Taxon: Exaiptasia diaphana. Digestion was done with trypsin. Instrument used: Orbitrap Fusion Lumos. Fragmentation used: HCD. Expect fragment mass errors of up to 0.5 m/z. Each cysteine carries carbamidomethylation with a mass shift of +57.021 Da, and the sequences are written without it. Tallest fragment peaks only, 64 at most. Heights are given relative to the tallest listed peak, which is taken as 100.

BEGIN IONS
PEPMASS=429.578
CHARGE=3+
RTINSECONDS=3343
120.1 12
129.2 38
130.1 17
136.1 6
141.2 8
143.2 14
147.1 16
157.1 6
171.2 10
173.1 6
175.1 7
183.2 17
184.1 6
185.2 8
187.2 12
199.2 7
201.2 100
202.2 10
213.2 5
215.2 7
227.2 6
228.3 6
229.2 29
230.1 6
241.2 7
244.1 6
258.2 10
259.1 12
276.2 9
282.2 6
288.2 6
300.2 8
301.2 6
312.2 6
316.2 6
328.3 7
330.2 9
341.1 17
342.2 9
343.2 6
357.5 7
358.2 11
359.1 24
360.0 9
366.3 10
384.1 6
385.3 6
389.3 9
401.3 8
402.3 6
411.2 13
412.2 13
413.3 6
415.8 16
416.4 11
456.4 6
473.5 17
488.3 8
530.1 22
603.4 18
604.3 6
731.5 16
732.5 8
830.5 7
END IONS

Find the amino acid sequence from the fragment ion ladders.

Precursor m/z = 429.578, charge = 3+, neutral mass = 1285.712 Da.

y series read C-terminus first; origin at water plus a proton (19.018):
y1 147.1: +128.1 = K/Q
y2 276.2: +129.1 = E
y3 389.3: +113.1 = L/I
y4 488.3: +99.0 = V
y5 603.4: +115.1 = D
y6 731.5: +128.1 = K/Q
y7 830.5: +99.0 = V
Gap between the last y ion and the whole peptide (MH+): 456.2 = a gap that this step does not resolve

So far the sequence reads (456.2 Da)V(K/Q)DVLE(K/Q), with masses in place of the unread parts. Mass does not tell L from I, so L stands for either.

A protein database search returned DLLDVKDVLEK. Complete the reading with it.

456.2 Da is DLLD, whose residues add up to 456.222.
Whole peptide: calculated 1285.713 Da, measured 1285.712.

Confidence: 0.99
Explained peaks: 129.2 [y(1)-H2O] | 147.1 [y(1)] | 201.2 [a(2)] | 229.2 [b(2)] | 258.2 [y(2)-H2O] | 259.1 [y(2)-NH3] | 276.2 [y(2)] | 366.3 [y(6)^2+] | 389.3 [y(3)] | 415.8 [y(7)^2+] | 473.5 [y(8)^2+] | 488.3 [y(4)] | 530.1 [y(9)^2+] | 603.4 [y(5)] | 604.3 [y(5) M+1] | 731.5 [y(6)] | 732.5 [y(6) M+1] | 830.5 [y(7)]